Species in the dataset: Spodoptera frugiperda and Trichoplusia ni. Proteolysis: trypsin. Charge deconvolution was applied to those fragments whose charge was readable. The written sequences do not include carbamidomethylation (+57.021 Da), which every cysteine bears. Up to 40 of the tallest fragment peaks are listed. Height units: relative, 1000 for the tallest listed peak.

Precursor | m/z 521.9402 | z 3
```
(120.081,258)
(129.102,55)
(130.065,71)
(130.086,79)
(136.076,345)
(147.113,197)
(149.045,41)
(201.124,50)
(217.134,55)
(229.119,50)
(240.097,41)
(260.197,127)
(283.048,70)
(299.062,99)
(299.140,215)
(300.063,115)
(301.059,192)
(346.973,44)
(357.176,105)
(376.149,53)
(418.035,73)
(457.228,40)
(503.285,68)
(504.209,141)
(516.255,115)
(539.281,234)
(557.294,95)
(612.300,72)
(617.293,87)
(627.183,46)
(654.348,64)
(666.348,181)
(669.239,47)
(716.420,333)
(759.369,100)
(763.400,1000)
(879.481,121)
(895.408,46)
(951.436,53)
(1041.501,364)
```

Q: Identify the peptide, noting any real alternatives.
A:
  VEQISPFPYDQIK | 0.99

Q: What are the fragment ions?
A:
120.081 → imm F
129.102 → y1-H2O
130.086 → y1-NH3
136.076 → imm Y
147.113 → y1
201.124 → a2
229.119 → b2
260.197 → y2
357.176 → b3
376.149 → internal PYD
503.285 → y4
504.209 → internal PYDQ
539.281 → b5-H2O
557.294 → b5
617.293 → internal PYDQI
654.348 → b6
666.348 → y5
763.400 → y6

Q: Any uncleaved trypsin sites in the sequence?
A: Zero missed sites.

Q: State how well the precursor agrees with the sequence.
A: Taking 521.9400 as the calculated m/z, the error equals +0.5 ppm.

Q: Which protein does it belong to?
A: 2-oxoglutarate dehydrogenase, mitochondrial (LOC113495459, A0A7E5VP95, Trichoplusia ni), residues 940 to 952.